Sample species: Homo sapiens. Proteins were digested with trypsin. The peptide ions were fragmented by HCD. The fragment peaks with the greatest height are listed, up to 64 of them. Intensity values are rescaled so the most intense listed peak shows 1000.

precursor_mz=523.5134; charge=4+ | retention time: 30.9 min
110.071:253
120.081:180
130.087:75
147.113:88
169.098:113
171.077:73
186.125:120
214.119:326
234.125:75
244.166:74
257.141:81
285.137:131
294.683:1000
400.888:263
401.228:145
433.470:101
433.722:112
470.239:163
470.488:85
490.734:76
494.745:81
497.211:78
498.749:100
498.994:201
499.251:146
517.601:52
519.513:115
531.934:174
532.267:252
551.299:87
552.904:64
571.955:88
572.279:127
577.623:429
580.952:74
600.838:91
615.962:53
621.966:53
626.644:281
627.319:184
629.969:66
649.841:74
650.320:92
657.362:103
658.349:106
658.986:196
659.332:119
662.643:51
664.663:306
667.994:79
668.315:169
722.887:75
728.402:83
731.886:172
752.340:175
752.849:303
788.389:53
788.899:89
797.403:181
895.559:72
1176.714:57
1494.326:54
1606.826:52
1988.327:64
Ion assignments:
| m/z | ion |
|---|---|
| 294.683 | y4++ |
| 577.623 | y14+++ |
| 214.119 | b2 |
| 664.663 | y16+++ |
| 626.644 | y15+++ |
| 400.888 | y10+++ |
| 110.071 | imm H |
| 532.267 | y13+++ iso1 |
| 797.403 | y13++ |
| 120.081 | imm F |
| 752.340 | b13++ |
| 531.934 | y13+++ |
| 731.886 | y12++ |
| 470.239 | y15++++ |
| 285.137 | internal-FH |
| 186.125 | a2 |
| 433.722 | y14++++ iso1 |
| 658.349 | y11++ |
| 433.470 | y14++++ |
| 498.749 | y16++++ |
| 600.838 | y10++ |
| 788.899 | y13-NH3++ |
| 147.113 | y1 |
| 551.299 | y9++ |
| 470.488 | y15++++ iso1 |
| 257.141 | internal-FH-CO |
| 722.887 | y12-H2O++ |
| 130.087 | y1-NH3 |
| 649.841 | y11-NH3++ |
| 788.389 | y13-H2O++ |
Candidate: VNFHMFDVGGQRDERRK
Conf.: high
Calculated mass: 2090.0228 Da | Backbone bonds with an ion: 10 of 16 | Order not shown by the fragments: G9-D13, E14-R16